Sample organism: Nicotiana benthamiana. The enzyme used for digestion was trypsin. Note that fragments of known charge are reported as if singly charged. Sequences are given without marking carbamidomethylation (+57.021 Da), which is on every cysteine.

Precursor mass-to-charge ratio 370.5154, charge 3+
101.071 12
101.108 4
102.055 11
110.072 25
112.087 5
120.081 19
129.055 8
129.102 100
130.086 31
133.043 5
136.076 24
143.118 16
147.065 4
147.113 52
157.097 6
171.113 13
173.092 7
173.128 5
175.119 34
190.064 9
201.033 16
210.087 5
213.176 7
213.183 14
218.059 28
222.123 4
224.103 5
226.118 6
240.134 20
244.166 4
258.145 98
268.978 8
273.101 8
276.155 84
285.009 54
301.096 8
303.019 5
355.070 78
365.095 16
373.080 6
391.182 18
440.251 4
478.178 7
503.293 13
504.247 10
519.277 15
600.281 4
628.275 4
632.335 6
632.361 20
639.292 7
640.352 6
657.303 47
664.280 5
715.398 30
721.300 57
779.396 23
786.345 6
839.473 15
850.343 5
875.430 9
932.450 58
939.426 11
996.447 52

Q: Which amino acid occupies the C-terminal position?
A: Lysine, symbol K.

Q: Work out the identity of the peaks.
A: [(101.108, "Imm-K"), (102.055, "Imm-E"), (129.102, "y1-H2O"), (130.086, "y1-NH3"), (133.043, "Imm-C(cam)"), (143.118, "a2"), (147.113, "y1"), (171.113, "b2"), (258.145, "y2-H2O"), (276.155, "y2"), (365.095, "int. GCM(+15.99)"), (391.182, "y3"), (478.178, "b4"), (504.247, "int. M(+15.99)LKD"), (519.277, "y4"), (632.361, "y5"), (715.398, "y6-CH4SO"), (779.396, "y6"), (875.430, "y7-CH4SO"), (932.450, "y8-CH4SO"), (939.426, "y7"), (996.447, "y8")]

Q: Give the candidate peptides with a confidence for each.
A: IGCM(+15.99)LKDEK
Certainty: near certain, 99%

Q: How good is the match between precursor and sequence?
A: Expected m/z 370.5158; deviation -1.2 ppm.

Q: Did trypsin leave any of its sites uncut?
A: 1 found, after K6.

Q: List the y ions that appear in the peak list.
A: y1, y2, y3, y4, y5, y6, y7 and y8.